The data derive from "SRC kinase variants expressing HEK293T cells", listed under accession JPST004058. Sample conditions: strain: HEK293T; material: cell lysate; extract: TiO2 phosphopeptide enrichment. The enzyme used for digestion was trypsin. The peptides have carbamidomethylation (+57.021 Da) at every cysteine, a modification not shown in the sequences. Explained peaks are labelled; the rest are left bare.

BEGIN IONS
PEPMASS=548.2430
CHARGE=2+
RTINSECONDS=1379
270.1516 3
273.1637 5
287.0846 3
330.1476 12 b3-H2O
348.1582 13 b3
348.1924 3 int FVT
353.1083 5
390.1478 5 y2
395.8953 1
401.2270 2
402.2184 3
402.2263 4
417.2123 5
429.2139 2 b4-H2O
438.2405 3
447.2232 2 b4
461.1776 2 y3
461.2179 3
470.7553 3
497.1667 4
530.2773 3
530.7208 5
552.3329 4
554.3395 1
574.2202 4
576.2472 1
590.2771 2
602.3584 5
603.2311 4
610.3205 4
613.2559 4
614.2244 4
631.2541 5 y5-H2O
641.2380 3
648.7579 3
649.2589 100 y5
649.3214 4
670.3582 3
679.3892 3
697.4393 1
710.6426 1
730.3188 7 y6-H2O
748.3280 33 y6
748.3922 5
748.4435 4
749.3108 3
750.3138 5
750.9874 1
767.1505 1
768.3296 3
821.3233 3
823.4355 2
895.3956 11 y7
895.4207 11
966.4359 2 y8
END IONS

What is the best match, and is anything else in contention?
EAFVTSAY[Phospho]K
Probability correct: 0.99

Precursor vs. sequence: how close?
Calc. m/z 548.2415, error +2.6 ppm.